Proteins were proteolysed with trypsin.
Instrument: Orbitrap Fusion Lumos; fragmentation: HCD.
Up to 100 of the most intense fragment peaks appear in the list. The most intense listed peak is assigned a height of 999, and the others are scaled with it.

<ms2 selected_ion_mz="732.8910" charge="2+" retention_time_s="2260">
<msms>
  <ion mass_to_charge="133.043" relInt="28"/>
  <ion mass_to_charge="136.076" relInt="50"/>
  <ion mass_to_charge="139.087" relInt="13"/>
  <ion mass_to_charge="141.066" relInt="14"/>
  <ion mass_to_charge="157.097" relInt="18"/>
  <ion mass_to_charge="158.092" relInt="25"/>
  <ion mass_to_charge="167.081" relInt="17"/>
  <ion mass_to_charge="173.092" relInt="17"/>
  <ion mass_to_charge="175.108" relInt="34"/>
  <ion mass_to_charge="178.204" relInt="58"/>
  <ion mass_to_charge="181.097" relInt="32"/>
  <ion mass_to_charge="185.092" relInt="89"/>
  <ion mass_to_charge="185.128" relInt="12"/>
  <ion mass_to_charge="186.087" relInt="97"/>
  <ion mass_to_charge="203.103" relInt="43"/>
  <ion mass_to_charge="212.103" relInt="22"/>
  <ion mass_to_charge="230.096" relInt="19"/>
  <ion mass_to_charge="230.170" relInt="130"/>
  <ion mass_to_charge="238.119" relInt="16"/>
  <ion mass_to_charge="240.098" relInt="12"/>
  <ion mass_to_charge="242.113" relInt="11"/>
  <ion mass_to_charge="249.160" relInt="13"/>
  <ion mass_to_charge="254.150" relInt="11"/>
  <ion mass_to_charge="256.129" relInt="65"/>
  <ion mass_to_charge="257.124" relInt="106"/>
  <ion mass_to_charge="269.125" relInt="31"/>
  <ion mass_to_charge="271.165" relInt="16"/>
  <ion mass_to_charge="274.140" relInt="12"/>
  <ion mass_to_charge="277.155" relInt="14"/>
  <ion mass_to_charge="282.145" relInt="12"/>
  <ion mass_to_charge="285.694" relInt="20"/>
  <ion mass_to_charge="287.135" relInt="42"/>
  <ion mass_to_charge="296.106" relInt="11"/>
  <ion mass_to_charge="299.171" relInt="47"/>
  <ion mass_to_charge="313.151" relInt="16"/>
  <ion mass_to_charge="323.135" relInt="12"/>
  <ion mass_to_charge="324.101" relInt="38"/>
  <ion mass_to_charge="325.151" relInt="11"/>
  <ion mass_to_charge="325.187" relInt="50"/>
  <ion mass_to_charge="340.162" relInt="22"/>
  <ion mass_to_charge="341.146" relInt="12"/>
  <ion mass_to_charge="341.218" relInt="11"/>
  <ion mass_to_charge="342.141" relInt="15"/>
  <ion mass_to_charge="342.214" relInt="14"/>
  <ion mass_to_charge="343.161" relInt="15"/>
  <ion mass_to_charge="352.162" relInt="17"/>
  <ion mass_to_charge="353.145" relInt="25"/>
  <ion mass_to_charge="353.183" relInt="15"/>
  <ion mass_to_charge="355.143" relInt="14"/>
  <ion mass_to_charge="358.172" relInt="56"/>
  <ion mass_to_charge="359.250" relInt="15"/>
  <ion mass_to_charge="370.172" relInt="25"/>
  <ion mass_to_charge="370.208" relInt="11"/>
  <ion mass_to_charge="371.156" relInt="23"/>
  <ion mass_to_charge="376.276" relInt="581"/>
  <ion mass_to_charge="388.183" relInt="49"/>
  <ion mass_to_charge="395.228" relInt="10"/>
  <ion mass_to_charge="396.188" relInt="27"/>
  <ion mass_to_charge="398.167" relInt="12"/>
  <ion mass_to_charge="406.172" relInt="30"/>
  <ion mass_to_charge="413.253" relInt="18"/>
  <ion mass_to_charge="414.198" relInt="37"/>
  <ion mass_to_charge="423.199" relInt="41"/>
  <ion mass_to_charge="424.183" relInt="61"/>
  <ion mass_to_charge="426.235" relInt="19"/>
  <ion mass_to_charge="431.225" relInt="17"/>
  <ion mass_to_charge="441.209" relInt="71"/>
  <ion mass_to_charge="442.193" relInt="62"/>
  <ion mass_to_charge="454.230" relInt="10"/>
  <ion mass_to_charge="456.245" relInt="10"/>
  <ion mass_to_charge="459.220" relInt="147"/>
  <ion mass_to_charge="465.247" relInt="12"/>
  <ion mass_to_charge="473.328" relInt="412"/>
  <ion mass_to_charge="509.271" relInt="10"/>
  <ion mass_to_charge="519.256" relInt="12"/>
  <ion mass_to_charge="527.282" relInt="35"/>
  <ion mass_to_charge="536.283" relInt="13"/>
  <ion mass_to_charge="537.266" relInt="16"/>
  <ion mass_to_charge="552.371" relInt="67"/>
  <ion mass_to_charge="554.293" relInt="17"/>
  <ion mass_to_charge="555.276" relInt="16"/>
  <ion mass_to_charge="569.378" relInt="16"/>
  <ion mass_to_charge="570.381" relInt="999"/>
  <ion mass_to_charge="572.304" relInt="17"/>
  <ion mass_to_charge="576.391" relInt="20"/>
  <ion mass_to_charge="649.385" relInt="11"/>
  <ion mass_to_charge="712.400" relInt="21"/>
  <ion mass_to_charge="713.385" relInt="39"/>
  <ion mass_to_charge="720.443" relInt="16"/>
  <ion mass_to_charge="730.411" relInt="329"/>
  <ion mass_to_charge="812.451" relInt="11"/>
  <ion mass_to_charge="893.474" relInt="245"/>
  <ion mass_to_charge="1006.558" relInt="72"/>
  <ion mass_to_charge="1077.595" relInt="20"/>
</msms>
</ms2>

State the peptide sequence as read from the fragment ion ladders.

From precursor m/z 732.8910 and charge 2+, the neutral mass comes to 1463.767 Da.

y ions: C-terminus first, starting mass water plus a proton (19.018):
y1 376.276: +357.258 = K(+229.16)
y2 473.328: +97.052 = P
y3 570.381: +97.053 = P
y4 730.411: +160.030 = C(+57.02)
y5 893.474: +163.063 = Y
y6 1006.558: +113.084 = L/I
y7 1077.595: +71.037 = A
Interval from the last y ion to the full peptide (MH+): 387.18 = a gap, left open

Stepping through the b ions from the N-terminus, beginning from a proton (1.007):
b2 203.103: +202.096 = a gap, perhaps A + M, or T + T
b3 274.140: +71.037 = A
b4 388.183: +114.043 = N
b5 459.220: +71.037 = A
b6 572.304: +113.084 = L/I

From these steps alone: {202.096}ANALYC(+57.02)PPK(+229.16). L is written for L/I.

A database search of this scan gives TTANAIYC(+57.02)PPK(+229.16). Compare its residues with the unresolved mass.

TT accounts for the 202.096 gap (calc. 202.095).
Calculated mass 1463.765 Da; observed 1463.767 Da.

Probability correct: 0.99
Assigned peaks: 570.381 y3; 376.276 y1; 473.328 y2; 730.411 y4; 893.474 y5; 459.220 b5; 230.170 intact tag; 257.124 int ANA; 186.087 int AN; 185.092 b2-H2O; 1006.558 y6; 441.209 b5-H2O; 552.371 y3-H2O; 256.129 b3-H2O; 442.193 b5-NH3; 358.172 int TANA; 136.076 Y immonium; 388.183 b4; 299.171 int NAI; 203.103 b2; 287.135 int TAN; 713.385 y4-NH3; 324.101 int YC(+57.02); 175.108 a2; 269.125 int TAN-H2O; 133.043 C(cam) immonium; 158.092 int AN-CO; 370.172 b4-H2O; 371.156 b4-NH3; 712.400 y4-H2O; 1077.595 y7; 173.092 int TA; 554.293 b6-H2O; 572.304 b6; 431.225 a5; 555.276 b6-NH3; 359.250 y1-NH3; 277.155 int IY; 355.143 int C(+57.02)PP; 249.160 int IY-CO; 185.128 int AI; 274.140 b3; 370.208 int ANAI; 296.106 int YC(+57.02)-CO